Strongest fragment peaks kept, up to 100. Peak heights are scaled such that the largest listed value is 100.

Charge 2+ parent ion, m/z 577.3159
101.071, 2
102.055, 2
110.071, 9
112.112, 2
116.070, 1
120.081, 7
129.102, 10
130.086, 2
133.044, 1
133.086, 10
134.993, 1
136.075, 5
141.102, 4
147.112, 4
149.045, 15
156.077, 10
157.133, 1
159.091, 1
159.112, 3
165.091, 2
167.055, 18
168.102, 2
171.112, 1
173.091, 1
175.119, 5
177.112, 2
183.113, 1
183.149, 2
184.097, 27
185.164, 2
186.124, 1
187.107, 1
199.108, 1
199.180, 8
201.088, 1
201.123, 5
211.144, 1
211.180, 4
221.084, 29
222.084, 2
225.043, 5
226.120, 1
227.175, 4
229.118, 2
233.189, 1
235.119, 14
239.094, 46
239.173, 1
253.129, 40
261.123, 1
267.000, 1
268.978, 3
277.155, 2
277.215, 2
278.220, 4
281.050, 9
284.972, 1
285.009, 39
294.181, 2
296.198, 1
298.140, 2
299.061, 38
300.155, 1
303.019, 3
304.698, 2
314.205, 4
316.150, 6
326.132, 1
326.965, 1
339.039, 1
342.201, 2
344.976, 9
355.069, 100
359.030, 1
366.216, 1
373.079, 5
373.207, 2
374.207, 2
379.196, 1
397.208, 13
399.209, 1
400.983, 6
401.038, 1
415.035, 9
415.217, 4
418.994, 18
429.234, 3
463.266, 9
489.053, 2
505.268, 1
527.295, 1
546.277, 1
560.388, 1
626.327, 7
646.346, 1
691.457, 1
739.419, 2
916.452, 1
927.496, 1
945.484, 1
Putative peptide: VSK[Succinyl]IYPLPH (fairly confident)
Modified residues: succinylation on K3; Formula: C55H84N12O15; Monoisotopic mass: 1152.6179 Da; Precursor mass error: -0.6 ppm; Matched intensity: 18%; Bond coverage: 7 of 8; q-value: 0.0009; Termini: one end was not made by the enzyme; Stretches of unproven order: V1-S2
What each peak is: 110.071 (imm(H)) | 136.075 (imm(Y)) | 156.077 (y1) | 159.112 (a2) | 187.107 (b2) | 235.119 (y2-H2O) | 253.129 (y2) | 366.216 (y3) | 397.208 (b3-H2O) | 415.217 (b3) | 463.266 (y4) | 626.327 (y5) | 739.419 (y6)

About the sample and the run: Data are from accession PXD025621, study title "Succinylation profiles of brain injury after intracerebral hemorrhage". Species sampled: Mus musculus. Brain tissue lysed in urea buffer with nicotinamide and trichostatin A, trypsin-digested, succinyllysine peptides enriched with antibody beads, C18 ZipTip desalting; EASY-nLC 1200 reverse-phase gradient, Q Exactive HF(-X) data-dependent HCD, label-free quantification. Experimental condition: strain: C57BL/6; material: brain tissue; treatment: sham (saline injection); time: 3 days after surgery; extract: succinyllysine-enriched peptides. Proteins were subjected to digestion with trypsin. These are HCD spectra acquired on Q Exactive HF.